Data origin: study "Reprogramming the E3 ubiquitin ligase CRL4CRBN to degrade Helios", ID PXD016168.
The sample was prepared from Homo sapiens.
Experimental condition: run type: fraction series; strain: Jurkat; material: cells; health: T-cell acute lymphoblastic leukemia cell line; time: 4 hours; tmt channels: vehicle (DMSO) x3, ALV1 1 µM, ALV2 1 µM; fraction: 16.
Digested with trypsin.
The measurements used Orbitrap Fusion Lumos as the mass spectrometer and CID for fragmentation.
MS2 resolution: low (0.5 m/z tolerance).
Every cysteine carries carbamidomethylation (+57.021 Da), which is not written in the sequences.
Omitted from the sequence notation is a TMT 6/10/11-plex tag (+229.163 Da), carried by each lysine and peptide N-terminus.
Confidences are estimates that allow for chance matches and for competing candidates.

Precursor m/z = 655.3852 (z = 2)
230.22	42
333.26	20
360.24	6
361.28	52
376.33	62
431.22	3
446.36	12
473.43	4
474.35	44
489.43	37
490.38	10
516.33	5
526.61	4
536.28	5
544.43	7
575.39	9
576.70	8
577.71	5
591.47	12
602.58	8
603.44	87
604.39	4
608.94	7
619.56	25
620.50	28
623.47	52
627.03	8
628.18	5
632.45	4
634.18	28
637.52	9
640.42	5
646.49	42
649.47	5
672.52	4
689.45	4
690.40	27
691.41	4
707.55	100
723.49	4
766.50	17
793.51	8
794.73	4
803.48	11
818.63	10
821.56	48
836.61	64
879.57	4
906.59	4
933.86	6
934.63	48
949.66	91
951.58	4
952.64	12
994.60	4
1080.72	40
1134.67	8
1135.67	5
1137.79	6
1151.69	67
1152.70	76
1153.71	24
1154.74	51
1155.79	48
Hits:
1. MLEAM(+15.99)IK 99%
Modifications: oxidation on M5; Chemical formula: C52[13C]8H106N10[15N]2O15S2; Monoisotopic mass: 1308.7551 Da; Precursor mass error: +0.6 ppm; Share of listed intensity explained: 54%; Bond coverage: 5 of 6; Precursor neutral mass: 1308.756 Da; Order taken from the database: A4-M5
Ion assignments: y4 = 707.55, y6 = 949.66, b3 = 603.44, y5 = 836.61, y1 = 376.33, b1 = 361.28, b6 = 934.63, b5 = 821.56, b2 = 474.35, prec-H2O^2 = 646.49, y2 = 489.43, y4-NH3 = 690.40, a1 = 333.26, a2 = 446.36, b5-H2O = 803.48, y2 isotope = 490.38, y5-H2O = 818.63, a3 = 575.39, a5 = 793.51, y4-NH3 isotope = 691.41, a6 = 906.59, b3 isotope = 604.39